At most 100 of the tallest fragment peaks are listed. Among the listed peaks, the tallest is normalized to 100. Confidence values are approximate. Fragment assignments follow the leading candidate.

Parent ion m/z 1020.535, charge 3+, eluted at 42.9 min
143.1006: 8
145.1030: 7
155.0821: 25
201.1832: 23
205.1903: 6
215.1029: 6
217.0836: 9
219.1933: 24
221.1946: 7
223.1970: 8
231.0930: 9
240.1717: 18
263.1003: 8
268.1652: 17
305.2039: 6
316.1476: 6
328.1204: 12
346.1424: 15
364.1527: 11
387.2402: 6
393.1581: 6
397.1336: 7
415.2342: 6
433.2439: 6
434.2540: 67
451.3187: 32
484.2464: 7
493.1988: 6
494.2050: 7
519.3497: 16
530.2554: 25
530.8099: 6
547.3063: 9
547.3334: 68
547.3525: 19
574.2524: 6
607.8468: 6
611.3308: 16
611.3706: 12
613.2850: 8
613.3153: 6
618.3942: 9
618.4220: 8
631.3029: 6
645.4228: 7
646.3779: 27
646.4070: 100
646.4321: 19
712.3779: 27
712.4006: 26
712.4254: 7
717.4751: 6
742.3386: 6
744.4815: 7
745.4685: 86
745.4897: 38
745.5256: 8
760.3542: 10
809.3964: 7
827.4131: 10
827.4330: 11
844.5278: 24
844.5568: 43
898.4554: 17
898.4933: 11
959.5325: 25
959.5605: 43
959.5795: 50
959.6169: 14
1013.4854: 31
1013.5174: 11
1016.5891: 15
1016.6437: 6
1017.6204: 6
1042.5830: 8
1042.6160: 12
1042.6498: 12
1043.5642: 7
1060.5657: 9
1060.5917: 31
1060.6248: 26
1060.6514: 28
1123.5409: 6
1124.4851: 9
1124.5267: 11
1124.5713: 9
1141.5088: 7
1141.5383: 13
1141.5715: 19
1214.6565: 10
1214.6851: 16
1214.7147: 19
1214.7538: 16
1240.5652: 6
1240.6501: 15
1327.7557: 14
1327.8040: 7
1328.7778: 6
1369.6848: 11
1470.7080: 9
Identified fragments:
mz,ion
155.0821,PG internal
215.1029,VD internal
217.0836,DT internal
263.1003,FD internal
268.1652,PGI internal
316.1476,VDT internal
364.1527,FDT internal
415.2342,PGIF internal
434.2540,b1
451.3187,y1
519.3497,a2
547.3334,b2
618.4220,a3
631.3029,PGIFDT internal
646.4070,b3
712.4006,y3
717.4751,a4
745.4685,b4
827.4330,y4
844.5568,b5
898.4554,y5
959.5795,b6
1013.4854,y6
1042.6160,b7-18
1060.6248,b7
1123.5409,y7-18
1124.5267,y7-17
1141.5383,y7
1214.6851,b9
1327.7557,b10
1470.7080,y10
Likeliest peptide: [+304.2054]-EIVVVDTPGIFDTEVQDADTC[+57.0215]K[+304.2054] - high, 99%
Modifications: an iTRAQ 8-plex tag on the N-terminus, carbamidomethylation on C21 and an iTRAQ 8-plex tag on K22 | Monoisotopic mass: 3058.5630 Da | Share of listed intensity explained: 47% | Cleavages seen: 16 of 21 | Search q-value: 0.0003 | Organism: Felis catus | Precursor neutral mass: 3058.583 Da

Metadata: The origin of the sample is Felis catus. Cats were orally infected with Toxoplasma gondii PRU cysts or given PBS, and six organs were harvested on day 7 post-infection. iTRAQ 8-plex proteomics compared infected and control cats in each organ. Proteins were proteolysed with trypsin. Acquisition instrument: TripleTOF 5600.